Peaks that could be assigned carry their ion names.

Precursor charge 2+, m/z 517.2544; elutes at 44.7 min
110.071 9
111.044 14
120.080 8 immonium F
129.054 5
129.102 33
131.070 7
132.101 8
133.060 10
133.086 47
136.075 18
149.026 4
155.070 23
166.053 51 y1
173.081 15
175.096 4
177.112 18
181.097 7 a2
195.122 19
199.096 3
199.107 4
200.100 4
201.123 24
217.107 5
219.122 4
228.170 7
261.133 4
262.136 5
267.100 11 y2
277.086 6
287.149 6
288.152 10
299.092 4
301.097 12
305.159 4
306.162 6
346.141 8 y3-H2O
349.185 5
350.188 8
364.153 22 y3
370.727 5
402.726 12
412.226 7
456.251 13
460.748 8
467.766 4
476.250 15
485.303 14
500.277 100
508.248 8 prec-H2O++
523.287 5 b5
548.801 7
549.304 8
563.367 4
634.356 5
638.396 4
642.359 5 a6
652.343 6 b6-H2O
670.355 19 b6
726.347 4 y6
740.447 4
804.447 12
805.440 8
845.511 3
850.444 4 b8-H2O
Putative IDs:
1. [-17.0265]-QPVKSFPTM[+15.9949] | confident, 99%
PTMs: cyclisation to pyroglutamate on the N-terminus and oxidation on M9 | Formula: C47H72N10O14S | Calculated monoisotopic mass: 1032.4950 Da | Intensity explained: 21% | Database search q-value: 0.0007 | From protein: Protein virilizer homolog (VIRMA, Q69YN4) | Protein positions: 648-656 | Species: Homo sapiens

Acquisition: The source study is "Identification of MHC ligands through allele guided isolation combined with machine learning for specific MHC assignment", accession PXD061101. Species of origin: Homo sapiens. The sample: strain: LP-1; material: cell line MHC class I immunopeptides; extract: 50% acetonitrile C18 elution. Keep in mind that nobody digested this sample with a protease before measuring it. Mass spectrometer Q Exactive, fragmentation HCD.